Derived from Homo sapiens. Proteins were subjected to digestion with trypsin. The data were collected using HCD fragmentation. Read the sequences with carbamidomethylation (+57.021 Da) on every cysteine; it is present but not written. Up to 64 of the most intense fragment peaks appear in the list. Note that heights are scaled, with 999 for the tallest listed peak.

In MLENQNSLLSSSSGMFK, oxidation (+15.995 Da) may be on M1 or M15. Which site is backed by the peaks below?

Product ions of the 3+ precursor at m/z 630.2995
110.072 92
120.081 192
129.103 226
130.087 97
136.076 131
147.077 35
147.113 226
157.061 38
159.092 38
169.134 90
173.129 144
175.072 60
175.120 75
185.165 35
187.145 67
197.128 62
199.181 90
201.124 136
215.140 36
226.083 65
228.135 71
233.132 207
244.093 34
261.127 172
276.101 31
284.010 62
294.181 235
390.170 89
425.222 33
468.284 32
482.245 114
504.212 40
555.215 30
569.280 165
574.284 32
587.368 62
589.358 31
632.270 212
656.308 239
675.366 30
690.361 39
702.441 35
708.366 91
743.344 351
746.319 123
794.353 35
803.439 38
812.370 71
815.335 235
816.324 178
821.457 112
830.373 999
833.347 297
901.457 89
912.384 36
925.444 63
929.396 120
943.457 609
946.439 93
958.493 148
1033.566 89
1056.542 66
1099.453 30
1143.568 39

The evidence from y7 at 743.344, y8 at 830.373 and y9 at 943.457 fits M1 and not M15. The peptide is M[Oxidation]LENQNSLLSSSSGMFK, with the modification on M1.

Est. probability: 99%
Annotation: {"147.113": "y1", "294.181": "y2", "425.222": "y3", "482.245": "y4", "569.280": "y5", "656.308": "y6", "743.344": "y7", "830.373": "y8", "943.457": "y9", "1056.542": "y10", "1143.568": "y11", "261.127": "b2", "390.170": "b3", "504.212": "b4", "632.270": "b5", "746.319": "b6", "833.347": "b7", "946.439": "b8", "129.103": "y1-H2O", "130.087": "y1-NH3", "812.370": "y8-H2O", "925.444": "y9-H2O", "197.128": "b2-CH4SO", "815.335": "b7-H2O", "816.324": "b7-NH3", "929.396": "b8-NH3", "233.132": "a2", "147.077": "int. SS-CO", "157.061": "int. SS-H2O", "173.129": "int. SL-CO", "175.072": "int. SS", "201.124": "int. SL", "226.083": "int. EN-H2O", "244.093": "int. EN", "276.101": "int. SGM", "120.081": "imm. F"}